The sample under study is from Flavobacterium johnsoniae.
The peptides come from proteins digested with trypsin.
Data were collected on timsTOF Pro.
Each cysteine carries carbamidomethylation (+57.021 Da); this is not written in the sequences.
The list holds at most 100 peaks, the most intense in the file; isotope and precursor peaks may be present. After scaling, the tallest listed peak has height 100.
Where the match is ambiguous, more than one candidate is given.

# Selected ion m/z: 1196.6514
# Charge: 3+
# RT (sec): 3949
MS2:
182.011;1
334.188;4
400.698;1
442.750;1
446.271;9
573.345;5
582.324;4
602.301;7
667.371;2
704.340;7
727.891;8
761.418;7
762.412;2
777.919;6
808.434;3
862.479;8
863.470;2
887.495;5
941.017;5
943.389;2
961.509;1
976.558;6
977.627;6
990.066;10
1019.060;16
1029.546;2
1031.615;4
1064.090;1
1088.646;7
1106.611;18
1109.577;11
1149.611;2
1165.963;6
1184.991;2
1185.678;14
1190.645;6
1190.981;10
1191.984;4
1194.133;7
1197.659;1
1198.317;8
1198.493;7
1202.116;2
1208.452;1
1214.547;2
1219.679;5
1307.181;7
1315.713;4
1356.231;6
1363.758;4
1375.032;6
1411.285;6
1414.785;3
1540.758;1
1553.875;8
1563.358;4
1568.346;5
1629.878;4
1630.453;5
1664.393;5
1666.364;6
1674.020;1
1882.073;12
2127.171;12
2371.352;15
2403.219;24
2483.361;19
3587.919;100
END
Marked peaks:
y4: 446.271
y7 +DTV: 761.418
y8 +T: 862.479
y10 +MI: 1106.611
y11 +L: 1219.679
y18++: 961.509
y23: 2403.219
y23++: 1202.116
y26++ +AGV: 1315.713
b11: 1185.678
b14++ +PDG: 727.891
b15 +V: 1553.875
b19++: 990.066
b22++ +FGD: 1149.611
b25++ +ALM: 1307.181
b26++ +I: 1363.758
b30-NH3++: 1563.358
prec-H2O+++: 1190.645
prec-H2O+++ M+1: 1190.981
Plausible peptides:
1. IIIDVFKEAGVPDGVINVVFGDALMITDTVLASR: 90%
Theoretical neutral mass: 3586.9321 Da
Explained intensity: 30%
Bond coverage: 13 of 33
Measured neutral mass: 3586.932 Da
Residues the ladder does not order: I1-E8, A9-V11, P12-G14, N17-V19, F20-D22, D28-V30, L31-R34